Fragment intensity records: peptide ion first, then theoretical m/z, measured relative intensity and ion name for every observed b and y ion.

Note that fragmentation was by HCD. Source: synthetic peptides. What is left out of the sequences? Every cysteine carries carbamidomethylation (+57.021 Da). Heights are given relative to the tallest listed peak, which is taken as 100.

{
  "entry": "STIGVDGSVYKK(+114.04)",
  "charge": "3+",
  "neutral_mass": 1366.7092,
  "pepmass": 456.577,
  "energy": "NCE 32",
  "ions": {"189.0870": [41, "b2"], "261.1557": [2, "y1"], "276.6606": [3, "y3^2+"], "326.1949": [3, "y4^2+"], "359.1925": [8, "b4"], "369.7109": [2, "y5^2+"], "389.2507": [53, "y2"], "398.2216": [2, "y6^2+"], "455.7351": [2, "y7^2+"], "458.2609": [3, "b5"], "505.2693": [12, "y8^2+"], "533.7800": [2, "y9^2+"], "552.3140": [100, "y3"], "573.2878": [2, "b6"], "590.3220": [3, "y10^2+"], "630.3093": [2, "b7"], "651.3824": [27, "y4"], "717.3414": [1, "b8"], "738.4145": [17, "y5"], "795.4359": [33, "y6"], "910.4629": [53, "y7"], "1009.5313": [5, "y8"], "1066.5527": [17, "y9"]}
}

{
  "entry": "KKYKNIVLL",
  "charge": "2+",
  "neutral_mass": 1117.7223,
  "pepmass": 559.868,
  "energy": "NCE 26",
  "ions": {"132.1019": [4, "y1"], "245.1860": [34, "y2"], "257.1972": [4, "b2"], "344.2544": [2, "y3"], "388.2449": [3, "b6^2+"], "420.2605": [3, "b3"], "437.7791": [35, "b7^2+"], "494.3211": [100, "b8^2+"], "495.8210": [6, "y8^2+"], "548.3555": [3, "b4"], "699.4763": [2, "y6"], "775.4825": [10, "b6"], "862.5397": [10, "y7"], "874.5509": [36, "b7"], "987.6349": [4, "b8"], "990.6346": [9, "y8"]}
}

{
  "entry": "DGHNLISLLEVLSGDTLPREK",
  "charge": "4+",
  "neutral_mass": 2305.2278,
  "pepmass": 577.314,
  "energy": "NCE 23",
  "ions": {"325.6665": [3, "b6^2+"], "369.1825": [4, "b7^2+"], "372.5400": [2, "y10^3+"], "405.5628": [2, "y11^3+"], "425.7245": [14, "b8^2+"], "458.2484": [17, "y8^2+"], "482.2665": [13, "b9^2+"], "486.2717": [14, "y13^3+"], "501.7644": [35, "y9^2+"], "523.9664": [3, "y14^3+"], "529.3093": [6, "y4"], "537.2416": [14, "b5"], "546.7878": [16, "b10^2+"], "552.9771": [3, "y15^3+"], "558.3064": [54, "y10^2+"], "596.3220": [9, "b11^2+"], "607.8406": [54, "y11^2+"], "628.3665": [1, "y17^3+"], "650.3256": [15, "b6"], "652.8641": [3, "b12^2+"], "672.3619": [100, "y12^2+"], "696.3801": [3, "b13^2+"], "728.9039": [49, "y13^2+"], "737.3577": [15, "b7"], "743.4410": [4, "y6"], "785.4460": [6, "y14^2+"], "828.9620": [27, "y15^2+"], "850.4418": [29, "b8"], "915.4894": [2, "y8"], "963.5258": [6, "b9"], "1002.5214": [3, "y9"], "1092.5684": [9, "b10"]}
}

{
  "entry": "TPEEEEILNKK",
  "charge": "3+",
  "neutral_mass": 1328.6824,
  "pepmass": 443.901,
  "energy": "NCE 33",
  "ions": {"147.1128": [12, "y1"], "199.1077": [44, "b2"], "251.6710": [15, "y4^2+"], "275.2078": [27, "y2"], "308.2130": [13, "y5^2+"], "328.1503": [9, "b3"], "389.2507": [64, "y3"], "457.1929": [18, "b4"], "501.7769": [9, "y8^2+"], "502.3347": [100, "y4"], "566.2982": [12, "y9^2+"], "586.2355": [33, "b5"], "614.8246": [42, "y10^2+"], "615.4188": [10, "y5"], "715.2781": [29, "b6"], "744.4614": [7, "y6"], "873.5040": [10, "y7"], "1002.5466": [13, "y8"], "1131.5892": [8, "y9"]}
}

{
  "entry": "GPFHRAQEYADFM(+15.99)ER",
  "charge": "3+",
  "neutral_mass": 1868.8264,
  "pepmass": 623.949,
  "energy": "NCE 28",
  "ions": {"155.0815": [56, "b2"], "175.1190": [20, "y1"], "298.1586": [9, "b5^2+"], "299.6363": [4, "y4^2+"], "302.1499": [12, "b3"], "304.1616": [5, "y2"], "333.6772": [8, "b6^2+"], "392.6683": [4, "y6^2+"], "397.7065": [50, "b7^2+"], "439.2088": [11, "b4"], "451.1969": [10, "y3"], "462.2278": [99, "b8^2+"], "474.2000": [5, "y7^2+"], "543.7594": [71, "b9^2+"], "579.2780": [47, "b10^2+"], "595.3099": [12, "b5"], "598.2654": [48, "y4"], "636.7914": [51, "b11^2+"], "666.3470": [4, "b6"], "710.3256": [5, "b12^2+"], "713.2923": [59, "y5"], "716.3197": [44, "y11^2+"], "783.8433": [3, "b13^2+"], "784.3294": [75, "y6"], "784.8492": [100, "y12^2+"], "794.4056": [12, "b7"], "858.3834": [89, "y13^2+"], "923.4482": [26, "b8"], "947.3928": [27, "y7"], "1076.4353": [14, "y8"]}
}

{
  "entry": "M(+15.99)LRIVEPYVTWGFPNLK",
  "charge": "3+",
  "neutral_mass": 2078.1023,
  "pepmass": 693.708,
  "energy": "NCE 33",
  "ions": {"147.1128": [12, "y1"], "260.1969": [11, "y2"], "261.1267": [14, "b2"], "374.2398": [4, "y3"], "379.7151": [10, "b6^2+"], "417.2278": [2, "b3"], "428.2415": [40, "b7^2+"], "431.2345": [4, "y7^2+"], "471.2926": [100, "y4"], "509.7731": [5, "b8^2+"], "530.3119": [7, "b4"], "559.3074": [6, "b9^2+"], "609.8312": [9, "b10^2+"], "618.3610": [21, "y5"], "629.3803": [16, "b5"], "675.3824": [96, "y6"], "758.4229": [99, "b6"], "861.4617": [43, "y7"], "962.5094": [51, "y8"], "1018.5390": [69, "b8"], "1061.5779": [10, "y9"], "1117.6074": [17, "b9"], "1218.6552": [12, "b10"]}
}